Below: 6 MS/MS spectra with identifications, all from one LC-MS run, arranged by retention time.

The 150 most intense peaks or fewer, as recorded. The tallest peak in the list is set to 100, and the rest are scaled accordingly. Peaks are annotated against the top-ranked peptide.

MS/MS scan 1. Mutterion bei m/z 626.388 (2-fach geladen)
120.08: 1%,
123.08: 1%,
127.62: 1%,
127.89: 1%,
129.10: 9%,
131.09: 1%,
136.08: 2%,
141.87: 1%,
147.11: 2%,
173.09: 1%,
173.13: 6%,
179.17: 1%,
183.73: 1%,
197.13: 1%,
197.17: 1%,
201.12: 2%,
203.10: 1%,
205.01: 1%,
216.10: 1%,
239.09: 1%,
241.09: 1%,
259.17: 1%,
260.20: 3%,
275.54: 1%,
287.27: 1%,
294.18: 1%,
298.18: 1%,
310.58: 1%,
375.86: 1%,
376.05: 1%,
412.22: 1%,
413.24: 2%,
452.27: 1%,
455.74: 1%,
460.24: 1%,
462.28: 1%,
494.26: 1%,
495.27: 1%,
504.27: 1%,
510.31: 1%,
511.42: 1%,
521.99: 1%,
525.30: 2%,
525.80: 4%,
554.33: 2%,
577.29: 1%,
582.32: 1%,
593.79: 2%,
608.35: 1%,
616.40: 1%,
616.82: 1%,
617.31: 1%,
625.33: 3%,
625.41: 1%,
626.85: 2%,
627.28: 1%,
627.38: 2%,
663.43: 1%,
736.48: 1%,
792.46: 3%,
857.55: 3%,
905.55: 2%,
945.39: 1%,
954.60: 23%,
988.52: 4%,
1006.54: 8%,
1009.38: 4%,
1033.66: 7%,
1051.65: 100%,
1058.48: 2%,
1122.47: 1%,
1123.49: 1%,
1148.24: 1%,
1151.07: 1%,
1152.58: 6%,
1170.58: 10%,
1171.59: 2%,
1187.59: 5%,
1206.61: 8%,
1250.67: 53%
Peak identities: y1 +K at 147.11, y2 +L at 260.20, y5 +VKE at 616.40, y8 +GLA at 857.55, y9 +P at 954.60, y10 +P at 1051.65, b2 +SL at 201.12, b3 +P at 298.18, y1-H2O at 129.10, a2 at 173.13
Ranked matches: {"SLPPGLAVKELK": "90%"}
Modified residues: none | Elemental formula: C58H102N14O16 | Bond coverage: 6 of 11 | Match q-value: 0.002 | Protein: Large ribosomal subunit protein eL38 (RPL38, P63173) | Species: Homo sapiens | Residues the ladder does not order: S1-L2, G5-A7, V8-E10

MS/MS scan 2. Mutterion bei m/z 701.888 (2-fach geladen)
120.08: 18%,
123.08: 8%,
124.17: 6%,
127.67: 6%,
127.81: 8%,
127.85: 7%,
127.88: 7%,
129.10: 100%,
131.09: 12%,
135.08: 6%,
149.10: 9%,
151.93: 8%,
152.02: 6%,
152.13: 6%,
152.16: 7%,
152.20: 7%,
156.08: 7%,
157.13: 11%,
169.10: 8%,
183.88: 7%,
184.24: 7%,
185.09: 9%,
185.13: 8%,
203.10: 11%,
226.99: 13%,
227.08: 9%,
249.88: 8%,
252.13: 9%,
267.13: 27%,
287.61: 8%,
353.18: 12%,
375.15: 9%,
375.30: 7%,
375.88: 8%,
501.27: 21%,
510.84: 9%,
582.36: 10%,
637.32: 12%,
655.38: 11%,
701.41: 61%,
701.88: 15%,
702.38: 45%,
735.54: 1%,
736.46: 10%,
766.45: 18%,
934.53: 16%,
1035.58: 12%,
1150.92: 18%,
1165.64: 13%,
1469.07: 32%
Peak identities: y2 +TF at 267.13, y6 at 637.32, b2 +AI at 185.13, b6 at 582.36, b8 +PS at 766.45, b10 +PA at 934.53, b11 +T at 1035.58, a2 at 157.13, precursor²⁺ at 701.88, int. PSPA at 353.18, Imm-F at 120.08
Ranked matches: {"AIKPATPSPATTTF": "90%"}
Modified residues: none | Elemental formula: C64H103N15O20 | Bond coverage: 6 of 13 | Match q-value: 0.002 | Protein: Zinc finger RNA-binding protein (ZFR, Q96KR1) | Species: Homo sapiens | Residues the ladder does not order: A1-I2, K3-T6, P7-S8, P9-A10, T13-F14

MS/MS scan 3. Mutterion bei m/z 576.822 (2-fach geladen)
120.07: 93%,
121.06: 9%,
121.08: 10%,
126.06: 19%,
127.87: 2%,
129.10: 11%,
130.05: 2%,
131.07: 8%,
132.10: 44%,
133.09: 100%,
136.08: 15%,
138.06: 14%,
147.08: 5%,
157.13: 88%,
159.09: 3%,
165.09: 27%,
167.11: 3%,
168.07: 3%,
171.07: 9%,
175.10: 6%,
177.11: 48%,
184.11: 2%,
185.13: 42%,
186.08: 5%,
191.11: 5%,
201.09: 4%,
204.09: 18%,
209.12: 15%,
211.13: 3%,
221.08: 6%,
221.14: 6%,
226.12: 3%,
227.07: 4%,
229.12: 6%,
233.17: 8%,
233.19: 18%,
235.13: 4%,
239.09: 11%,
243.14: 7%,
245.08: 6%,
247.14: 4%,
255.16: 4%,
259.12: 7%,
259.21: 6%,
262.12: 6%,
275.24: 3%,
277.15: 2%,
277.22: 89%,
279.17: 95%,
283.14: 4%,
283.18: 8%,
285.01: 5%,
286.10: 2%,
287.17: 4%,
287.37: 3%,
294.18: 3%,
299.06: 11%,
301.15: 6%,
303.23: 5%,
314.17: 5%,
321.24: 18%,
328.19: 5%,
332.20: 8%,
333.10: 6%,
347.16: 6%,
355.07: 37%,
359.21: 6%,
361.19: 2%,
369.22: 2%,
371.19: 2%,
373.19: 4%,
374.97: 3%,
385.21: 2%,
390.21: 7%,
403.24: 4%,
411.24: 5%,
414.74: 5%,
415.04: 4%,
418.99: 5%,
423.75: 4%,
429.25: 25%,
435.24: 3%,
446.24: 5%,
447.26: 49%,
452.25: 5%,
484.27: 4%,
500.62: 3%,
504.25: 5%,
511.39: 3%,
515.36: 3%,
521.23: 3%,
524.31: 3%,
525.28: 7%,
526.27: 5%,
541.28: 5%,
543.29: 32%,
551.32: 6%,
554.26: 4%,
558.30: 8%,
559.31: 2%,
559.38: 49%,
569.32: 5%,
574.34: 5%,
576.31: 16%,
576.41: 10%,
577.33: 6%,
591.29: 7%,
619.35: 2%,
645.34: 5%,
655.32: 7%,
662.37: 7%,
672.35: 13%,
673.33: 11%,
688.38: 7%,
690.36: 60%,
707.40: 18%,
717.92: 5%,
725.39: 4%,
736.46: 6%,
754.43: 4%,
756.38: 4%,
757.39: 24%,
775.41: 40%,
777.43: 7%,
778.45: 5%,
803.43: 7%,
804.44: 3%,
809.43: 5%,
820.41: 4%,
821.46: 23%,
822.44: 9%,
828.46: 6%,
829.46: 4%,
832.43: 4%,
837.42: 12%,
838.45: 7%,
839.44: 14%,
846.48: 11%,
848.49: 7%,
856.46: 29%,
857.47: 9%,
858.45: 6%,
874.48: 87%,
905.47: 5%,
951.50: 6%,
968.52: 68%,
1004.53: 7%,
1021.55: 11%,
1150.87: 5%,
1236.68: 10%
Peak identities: y1 +L at 132.10, y2 +F at 279.17, y7 at 707.40, y8 +N at 821.46, y8²⁺ at 411.24, y9 +F at 968.52, b2 +AL at 185.13, b3 +F at 332.20, b4 +N at 446.24, b5 +K at 574.34, b7 +GG at 688.38, b8 +S at 775.41, b9 +V at 874.48, b10 +F at 1021.55, y4-H2O at 447.26, y8-H2O at 803.43, y9-NH3 at 951.50, b8-H2O at 757.39, b9-H2O at 856.46, b10-NH3 at 1004.53, a2 at 157.13, a9 at 846.48, int. KGG at 243.14, int. GGSV at 301.15, int. FNK at 390.21, y8-H2O iso1 at 804.44, b9-H2O iso1 at 857.47
Ranked matches: {"ALFNKGGSVFL": "99%"}
Modified residues: none | Elemental formula: C55H85N13O14 | Bond coverage: 8 of 10 | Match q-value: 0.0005 | Protein: Adhesion G-protein coupled receptor V1 (ADGRV1, Q8WXG9) | Species: Homo sapiens | Residues the ladder does not order: A1-L2

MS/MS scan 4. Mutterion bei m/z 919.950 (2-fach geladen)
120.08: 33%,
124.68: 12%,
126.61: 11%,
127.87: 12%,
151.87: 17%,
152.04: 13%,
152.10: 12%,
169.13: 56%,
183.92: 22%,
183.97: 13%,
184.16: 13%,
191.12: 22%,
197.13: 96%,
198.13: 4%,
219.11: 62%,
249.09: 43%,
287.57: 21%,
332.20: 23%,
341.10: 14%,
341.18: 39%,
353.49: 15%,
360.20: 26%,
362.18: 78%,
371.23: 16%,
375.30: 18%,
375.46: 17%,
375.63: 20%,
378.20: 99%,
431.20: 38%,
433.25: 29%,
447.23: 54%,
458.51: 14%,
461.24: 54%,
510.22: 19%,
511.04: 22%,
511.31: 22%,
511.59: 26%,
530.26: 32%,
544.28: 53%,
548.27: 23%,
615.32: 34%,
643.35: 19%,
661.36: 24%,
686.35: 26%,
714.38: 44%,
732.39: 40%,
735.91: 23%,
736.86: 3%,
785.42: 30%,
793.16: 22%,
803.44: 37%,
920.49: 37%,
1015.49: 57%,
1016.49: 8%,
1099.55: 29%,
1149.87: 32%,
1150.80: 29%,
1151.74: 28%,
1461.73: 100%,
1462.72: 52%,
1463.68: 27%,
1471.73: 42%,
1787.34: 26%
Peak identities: y3 +PVY at 378.20, b2 +FA at 219.11, b3 +L at 332.20, b4 +D at 447.23, b5 +P at 544.28, b10 at 1099.55, b13 +FTN at 1461.73, y3-H2O at 360.20, a2 at 191.12, int. PDK at 341.18, Imm-F at 120.08, b13 iso1 at 1462.72
Ranked matches: {"FALDPDKPTNFTNPVY": "90%"}
Modified residues: none | Elemental formula: C86H123N19O26 | Bond coverage: 6 of 15 | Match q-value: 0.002 | Protein: Prolow-density lipoprotein receptor-related protein 1 (LRP1, Q07954) | Species: Homo sapiens | Residues the ladder does not order: F1-A2, D6-N10, F11-N13, P14-Y16

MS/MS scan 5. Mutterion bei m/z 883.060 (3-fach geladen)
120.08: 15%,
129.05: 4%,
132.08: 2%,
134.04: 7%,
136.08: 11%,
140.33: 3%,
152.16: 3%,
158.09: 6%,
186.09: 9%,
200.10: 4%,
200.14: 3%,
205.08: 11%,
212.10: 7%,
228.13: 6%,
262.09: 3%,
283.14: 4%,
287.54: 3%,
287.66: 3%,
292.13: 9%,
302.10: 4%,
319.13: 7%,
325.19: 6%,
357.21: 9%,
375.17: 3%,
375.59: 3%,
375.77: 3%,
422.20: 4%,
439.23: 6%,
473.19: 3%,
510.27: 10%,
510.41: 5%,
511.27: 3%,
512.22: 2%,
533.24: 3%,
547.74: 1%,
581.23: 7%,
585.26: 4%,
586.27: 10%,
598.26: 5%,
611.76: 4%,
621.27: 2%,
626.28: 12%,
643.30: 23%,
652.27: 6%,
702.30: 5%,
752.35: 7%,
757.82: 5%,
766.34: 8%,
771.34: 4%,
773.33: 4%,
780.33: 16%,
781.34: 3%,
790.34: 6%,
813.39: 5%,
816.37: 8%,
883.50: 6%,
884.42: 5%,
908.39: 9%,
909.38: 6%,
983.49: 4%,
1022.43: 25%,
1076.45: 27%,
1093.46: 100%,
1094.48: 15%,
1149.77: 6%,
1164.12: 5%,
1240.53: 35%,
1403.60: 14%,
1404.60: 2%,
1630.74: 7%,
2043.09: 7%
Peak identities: y1 +D at 134.04, y2 +A at 205.08, y3 +N at 319.13, y6 +PNL at 643.30, y7 +M(+15.99) at 790.34, b2 +AQ at 200.10, b5 +HDE at 581.23, b6 +A at 652.27, b7 +Q at 780.33, b8 +Q at 908.39, b9 +N at 1022.43, b10 +A at 1093.46, b11 +F at 1240.53, b12 +Y at 1403.60, b12²⁺ at 702.30, b13²⁺ +Q at 766.34, b14 +V at 1630.74, y3-NH3 at 302.10, y6-NH3 at 626.28, b10-NH3 at 1076.45, b11-H2O²⁺ at 611.76, b13-NH3²⁺ at 757.82, int. NA-CO at 158.09, int. NA at 186.09, int. QV-CO at 200.14, int. PN at 212.10, int. QV at 228.13, int. NM(+15.99) at 262.09, int. YQ at 292.13, int. PNL at 325.19, int. LNM(+15.99) at 375.17, int. PNLN at 439.23, int. PNLNA at 510.27, Imm-F at 120.08, Imm-Y at 136.08, int. PNLNA iso1 at 511.27, b7 iso1 at 781.34, b10 iso1 at 1094.48, b12 iso1 at 1404.60
Ranked matches: {"AQHDEAQQNAFYQVLNM(+15.99)PNLNAD": "99%"}
Modified residues: oxidation on M17 | Elemental formula: C112H167N33O40S | Bond coverage: 16 of 22 | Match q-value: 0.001 | Protein: Immunoglobulin G-binding protein A (spa, P38507) | Species: Staphylococcus aureus | Residues the ladder does not order: A1-Q2, H3-E5, L15-N16, P18-L20

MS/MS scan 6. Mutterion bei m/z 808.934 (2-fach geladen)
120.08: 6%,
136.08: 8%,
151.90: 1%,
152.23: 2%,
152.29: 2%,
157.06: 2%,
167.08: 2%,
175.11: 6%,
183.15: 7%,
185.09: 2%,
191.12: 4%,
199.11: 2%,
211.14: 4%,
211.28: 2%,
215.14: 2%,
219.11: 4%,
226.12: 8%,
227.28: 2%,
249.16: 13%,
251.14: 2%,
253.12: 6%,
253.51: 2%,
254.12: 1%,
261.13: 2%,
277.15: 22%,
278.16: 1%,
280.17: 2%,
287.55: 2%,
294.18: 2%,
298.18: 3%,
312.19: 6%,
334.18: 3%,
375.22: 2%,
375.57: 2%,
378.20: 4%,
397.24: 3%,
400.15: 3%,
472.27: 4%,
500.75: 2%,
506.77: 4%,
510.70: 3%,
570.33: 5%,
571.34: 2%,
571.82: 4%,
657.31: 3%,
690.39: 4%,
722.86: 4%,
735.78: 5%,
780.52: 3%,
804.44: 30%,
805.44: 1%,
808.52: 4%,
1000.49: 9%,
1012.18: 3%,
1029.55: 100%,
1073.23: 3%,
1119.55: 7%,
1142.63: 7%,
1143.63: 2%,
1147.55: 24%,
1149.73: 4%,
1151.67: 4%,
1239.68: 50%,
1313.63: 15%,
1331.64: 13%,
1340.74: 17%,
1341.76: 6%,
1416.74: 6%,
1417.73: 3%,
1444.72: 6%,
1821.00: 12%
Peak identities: y2 +SF at 253.12, y7 at 804.44, y9 +PQ at 1029.55, y10 +L at 1142.63, y10²⁺ at 571.82, y11 +P at 1239.68, y12 +T at 1340.74, b2 +YL at 277.15, b3 +T at 378.20, y9-NH3²⁺ at 506.77, b5-H2O at 570.33, a2 at 249.16, int. PL-CO at 183.15, int. TP at 199.11, int. PL at 211.14, int. LT at 215.14, int. PQ at 226.12, int. LTP-H2O at 294.18, int. LTP at 312.19, Imm-F at 120.08, Imm-Y at 136.08, y2 iso1 at 254.12, b2 iso1 at 278.16, y7 iso1 at 805.44, y10 iso1 at 1143.63
Ranked matches: {"YLTPLPQPNRALSF": "90%"}
Modified residues: none | Elemental formula: C76H117N19O20 | Bond coverage: 6 of 13 | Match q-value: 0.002 | Protein: Microsomal glutathione S-transferase 1 (MGST1, P10620) | Species: Homo sapiens | Residues the ladder does not order: Y1-L2, P6-Q7, P8-L12, S13-F14
Probably mixed in: FAGDDAPRAVFPSIVG, 2+, precursor 809.91. Ions: y2 at 175.11, b2 at 219.11, y4 at 375.22, y5 at 472.27, b10 at 1000.49, b11 at 1147.55, b13 at 1331.64, b14 at 1444.72

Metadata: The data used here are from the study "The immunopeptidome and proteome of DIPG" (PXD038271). Sample origin: Homo sapiens. The sample: strain: SU-DIPG35; material: cultured cells; health: diffuse intrinsic pontine glioma; medium: tumor stem medium; extract: HLA-A2 peptide pull-down (BB7.2); method: Q Exactive Plus, nanoLC-MS/MS DDA. Peptides analyzed as is, no protease digest.